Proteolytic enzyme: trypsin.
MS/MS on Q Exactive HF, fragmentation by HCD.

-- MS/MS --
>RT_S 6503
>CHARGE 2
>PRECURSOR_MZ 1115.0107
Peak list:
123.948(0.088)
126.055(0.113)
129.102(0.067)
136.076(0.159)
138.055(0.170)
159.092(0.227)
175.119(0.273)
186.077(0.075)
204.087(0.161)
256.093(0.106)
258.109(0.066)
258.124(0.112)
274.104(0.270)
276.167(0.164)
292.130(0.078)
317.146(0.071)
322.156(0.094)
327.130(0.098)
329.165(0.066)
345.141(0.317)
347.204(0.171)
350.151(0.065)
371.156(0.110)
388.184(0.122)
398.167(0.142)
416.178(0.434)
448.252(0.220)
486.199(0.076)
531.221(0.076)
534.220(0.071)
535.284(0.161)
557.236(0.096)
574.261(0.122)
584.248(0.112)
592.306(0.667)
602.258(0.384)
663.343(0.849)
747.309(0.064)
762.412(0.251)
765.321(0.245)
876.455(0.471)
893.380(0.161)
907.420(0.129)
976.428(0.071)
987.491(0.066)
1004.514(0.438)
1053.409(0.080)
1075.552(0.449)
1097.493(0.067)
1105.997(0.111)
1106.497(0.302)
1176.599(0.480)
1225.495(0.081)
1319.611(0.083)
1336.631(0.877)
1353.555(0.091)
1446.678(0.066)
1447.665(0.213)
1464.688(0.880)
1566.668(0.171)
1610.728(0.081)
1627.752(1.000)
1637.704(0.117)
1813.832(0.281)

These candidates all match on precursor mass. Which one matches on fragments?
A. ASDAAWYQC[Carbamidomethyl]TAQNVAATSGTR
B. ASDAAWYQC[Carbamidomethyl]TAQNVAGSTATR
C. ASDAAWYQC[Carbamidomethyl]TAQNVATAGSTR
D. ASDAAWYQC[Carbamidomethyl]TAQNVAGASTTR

B fits best. Matched b and y ions stand at 25 for A, 28 for B, 25 for C and 26 for D.

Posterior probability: 0.99
Explained peaks:
y1: 175.12
y2: 276.17
y3: 347.20
y4: 448.25
y5: 535.28
y6: 592.31
y7: 663.34
y8: 762.41
y9: 876.46
y10: 1004.51
y11: 1075.55
y12: 1176.60
y13: 1336.63
y14: 1464.69
y15: 1627.75
y16: 1813.83
y16^2: 907.42
b3: 274.10
b4: 345.14
b5: 416.18
b6: 602.26
b7: 765.32
b8: 893.38
b9: 1053.41
b11: 1225.50
b12: 1353.56
b14: 1566.67
b15: 1637.70
y10-17: 987.49
y13-17: 1319.61
y14-18: 1446.68
y14-17: 1447.67
y15-17: 1610.73
b3-18: 256.09
b4-18: 327.13
b5-18: 398.17
b6-18: 584.25
b7-18: 747.31
a4: 317.15
a5: 388.18
a6: 574.26
parent-18^2: 1106.00
parent-17^2: 1106.50
int. DAA: 258.11
int. AW: 258.12
int. YQ: 292.13
int. WY-28: 322.16
int. WY: 350.15
immonium Y: 136.08
immonium W: 159.09